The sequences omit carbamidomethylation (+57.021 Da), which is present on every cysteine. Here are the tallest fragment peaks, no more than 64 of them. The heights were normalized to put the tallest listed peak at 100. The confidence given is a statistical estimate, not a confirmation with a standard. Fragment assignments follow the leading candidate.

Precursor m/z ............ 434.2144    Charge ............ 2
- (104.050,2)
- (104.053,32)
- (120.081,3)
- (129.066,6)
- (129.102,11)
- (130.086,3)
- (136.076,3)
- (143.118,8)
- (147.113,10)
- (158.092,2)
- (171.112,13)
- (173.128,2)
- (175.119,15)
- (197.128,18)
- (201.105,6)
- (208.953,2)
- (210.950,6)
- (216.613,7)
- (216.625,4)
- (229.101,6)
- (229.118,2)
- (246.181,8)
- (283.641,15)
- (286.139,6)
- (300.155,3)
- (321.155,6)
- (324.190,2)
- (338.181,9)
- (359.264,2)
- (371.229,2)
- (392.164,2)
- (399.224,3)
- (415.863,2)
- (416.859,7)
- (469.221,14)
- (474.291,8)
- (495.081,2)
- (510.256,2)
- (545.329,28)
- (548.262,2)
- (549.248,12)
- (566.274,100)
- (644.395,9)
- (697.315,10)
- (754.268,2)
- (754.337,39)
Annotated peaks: y1 +R at 175.119; y2 +Y at 338.181; y3 +M at 469.221; y4 +P at 566.274; y4++ at 283.641; y5 +M at 697.315; y6 +G at 754.337; b2 +LG at 171.112; y1-NH3 at 158.092; y2-NH3 at 321.155; y4-H2O at 548.262; y4-NH3 at 549.248; a2 at 143.118; int(MP-CO) at 201.105; int(MP) at 229.101; int(PMY) at 392.164; imm. M at 104.053; imm. Y at 136.076
Candidate peptides:
  LGMPMYR | 0.99
Modified residues: none
Monoisotopic mass: 866.4143 Da

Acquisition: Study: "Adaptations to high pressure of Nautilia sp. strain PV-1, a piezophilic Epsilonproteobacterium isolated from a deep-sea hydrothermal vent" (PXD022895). The sample was prepared from Nautilia sp. PV-1. Recorded for this sample: strain: PV-1; material: cells; genome: NZ_CP026530. Protease for the digest: trypsin. For these measurements the instrument was Q Exactive HF.